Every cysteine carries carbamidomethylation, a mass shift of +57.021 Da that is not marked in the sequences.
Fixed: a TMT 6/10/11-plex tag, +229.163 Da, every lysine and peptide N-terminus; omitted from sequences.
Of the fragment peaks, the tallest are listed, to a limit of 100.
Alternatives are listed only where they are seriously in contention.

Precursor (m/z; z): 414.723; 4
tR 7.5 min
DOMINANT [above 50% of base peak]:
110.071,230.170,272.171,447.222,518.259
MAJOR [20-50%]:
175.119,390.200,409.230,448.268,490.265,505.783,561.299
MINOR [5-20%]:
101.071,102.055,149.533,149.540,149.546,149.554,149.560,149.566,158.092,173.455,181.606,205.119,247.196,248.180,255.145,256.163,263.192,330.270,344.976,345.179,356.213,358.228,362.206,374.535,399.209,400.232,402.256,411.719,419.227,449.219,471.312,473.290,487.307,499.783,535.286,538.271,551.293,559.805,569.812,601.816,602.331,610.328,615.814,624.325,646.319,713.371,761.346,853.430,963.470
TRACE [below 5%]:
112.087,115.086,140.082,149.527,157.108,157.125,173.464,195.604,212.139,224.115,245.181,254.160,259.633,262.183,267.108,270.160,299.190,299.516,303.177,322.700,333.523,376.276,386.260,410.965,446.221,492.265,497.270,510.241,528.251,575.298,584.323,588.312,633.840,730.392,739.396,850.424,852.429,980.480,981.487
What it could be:
#1 CGAQDKEHPR: 0.99
PTMs: only the fixed ones
Formula: C63[13C]8H116N20[15N]2O21S
Calculated mass: 1654.8615 Da
Bond coverage: 9 of 9
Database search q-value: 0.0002
Source protein: Methylthioribulose-1-phosphate dehydratase (APIP, Q96GX9)
Residues: 16-25
Order not shown by the fragments: none
Peaks accounted for: 101.071 -> imm. Q, 102.055 -> imm. E, 110.071 -> imm. H, 112.087 -> imm. R-NH3, 157.108 -> y1-H2O, 158.092 -> y1-NH3, 175.119 -> y1, 205.119 -> y3++, 230.170 -> cleaved tag, 254.160 -> y2-H2O, 255.145 -> y2-NH3, 267.108 -> int. EH, 272.171 -> y2, 362.206 -> a1, 390.200 -> b1, 409.230 -> y3, 419.227 -> a2, 447.222 -> b2, 448.268 -> y5++, 473.290 -> int. DK, 487.307 -> int. KE, 490.265 -> a3, 497.270 -> y6-NH3++, 505.783 -> y6++, 518.259 -> b3, 538.271 -> y4, 551.293 -> b6-NH3++, 559.805 -> b6++, 561.299 -> y7-NH3++, 569.812 -> y7++, 584.323 -> int. DKE-H2O, 602.331 -> int. DKE, 615.814 -> b7-NH3++, 624.325 -> b7++, 633.840 -> y9++, 646.319 -> b4, 730.392 -> int. QDKE, 739.396 -> int. DKEH, 761.346 -> b5

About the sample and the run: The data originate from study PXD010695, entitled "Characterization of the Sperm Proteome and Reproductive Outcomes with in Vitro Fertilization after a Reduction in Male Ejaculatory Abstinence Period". The sample is from Homo sapiens. Sample details: material: sperm from semen; clinical group: normal. Digestion enzyme: trypsin. Fragmentation by HCD; spectra measured on Orbitrap Fusion.